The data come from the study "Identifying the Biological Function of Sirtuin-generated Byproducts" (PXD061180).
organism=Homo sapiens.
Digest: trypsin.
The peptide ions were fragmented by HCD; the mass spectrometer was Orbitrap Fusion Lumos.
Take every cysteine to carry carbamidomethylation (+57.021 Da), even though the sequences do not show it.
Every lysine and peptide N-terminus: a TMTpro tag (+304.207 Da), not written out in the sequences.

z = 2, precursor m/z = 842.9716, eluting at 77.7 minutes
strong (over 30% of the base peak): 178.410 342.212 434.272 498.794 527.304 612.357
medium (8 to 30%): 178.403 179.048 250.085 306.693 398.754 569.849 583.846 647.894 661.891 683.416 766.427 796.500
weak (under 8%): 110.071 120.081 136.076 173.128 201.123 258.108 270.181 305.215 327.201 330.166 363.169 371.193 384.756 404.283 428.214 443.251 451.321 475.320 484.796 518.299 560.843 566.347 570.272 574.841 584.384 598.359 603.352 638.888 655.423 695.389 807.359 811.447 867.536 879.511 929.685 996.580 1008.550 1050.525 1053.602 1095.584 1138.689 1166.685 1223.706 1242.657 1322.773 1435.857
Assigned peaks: 612.357 [b(10)^2+]; 527.304 [b(8)^2+]; 498.794 [b(7)^2+]; 583.846 [b(9)^2+]; 179.048 [y(1)]; 796.500 [b(5)]; 683.416 [b(4)]; 250.085 [y(2)]; 661.891 [b(11)^2+]; 603.352 [b(10)-H2O^2+]; 996.580 [b(7)]; 1053.602 [b(8)]; 475.320 [b(2)]; 1223.706 [b(10)]; 867.536 [b(6)]; 1166.685 [b(9)]; 404.283 [b(1)]; 574.841 [b(9)-H2O^2+]; 1322.773 [b(11)]; 1138.689 [a(9)]; 270.181 [LGV internal]; 518.299 [b(8)-H2O^2+]; 363.169 [y(3)]; 584.384 [a(3)]; 110.071 [Imm-H]; 305.215 [intact tag]; 371.193 [LAEG internal]; 655.423 [a(4)]; 327.201 [GLGV internal]; 1435.857 [b(12)]; 258.108 [AEG internal]
Best hit: VAHALAEGLGVIAC
ID confidence: firm, 99%
Modified residues: only the fixed ones
Share of listed intensity explained: 58%
Cleavages seen: 12 of 13
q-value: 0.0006
Source protein: Triosephosphate isomerase (TPI1, P60174)
Location: 114-127
Cleavage: one end was not made by the enzyme
Order not fixed by the main ion series: H3-A4